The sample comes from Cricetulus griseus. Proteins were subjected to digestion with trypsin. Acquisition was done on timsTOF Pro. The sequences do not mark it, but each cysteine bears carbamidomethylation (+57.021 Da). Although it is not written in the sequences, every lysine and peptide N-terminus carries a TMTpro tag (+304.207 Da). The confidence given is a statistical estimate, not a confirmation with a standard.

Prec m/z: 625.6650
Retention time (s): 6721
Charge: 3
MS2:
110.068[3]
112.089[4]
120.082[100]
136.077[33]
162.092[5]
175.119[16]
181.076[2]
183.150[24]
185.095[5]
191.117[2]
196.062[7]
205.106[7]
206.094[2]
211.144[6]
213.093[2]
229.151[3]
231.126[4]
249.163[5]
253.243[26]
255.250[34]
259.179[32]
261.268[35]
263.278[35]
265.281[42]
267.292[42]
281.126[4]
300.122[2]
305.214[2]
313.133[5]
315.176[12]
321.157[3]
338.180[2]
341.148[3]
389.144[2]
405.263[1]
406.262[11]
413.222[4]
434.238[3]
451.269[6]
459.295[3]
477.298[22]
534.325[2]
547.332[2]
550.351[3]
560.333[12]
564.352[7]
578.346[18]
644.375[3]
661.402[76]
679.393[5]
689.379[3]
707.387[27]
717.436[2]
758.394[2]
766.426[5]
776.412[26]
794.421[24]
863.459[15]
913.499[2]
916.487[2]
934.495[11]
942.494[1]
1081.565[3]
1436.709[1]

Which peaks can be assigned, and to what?
imm(F) 120.082
imm(Y) 136.077
y1 175.119
int. PI-28 183.150
int. PI 211.144
tag ion 305.214
y2-17 321.157
y2 338.180
b1 406.262
y3-17 434.238
y3 451.269
b2 477.298
a3 550.351
b3-18 560.333
y4 564.352
b3 578.346
y5-17 644.375
y5 661.402
a4 679.393
b4-18 689.379
b4 707.387
a5 766.426
b5-18 776.412
b5 794.421
y7 863.459
y8-18 916.487
y8 934.495
y9 1081.565

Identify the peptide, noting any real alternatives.
1. TATESFASDPILYR, probability 0.99

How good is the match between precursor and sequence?
theoretical_mz=625.6655; error=-0.8 ppm.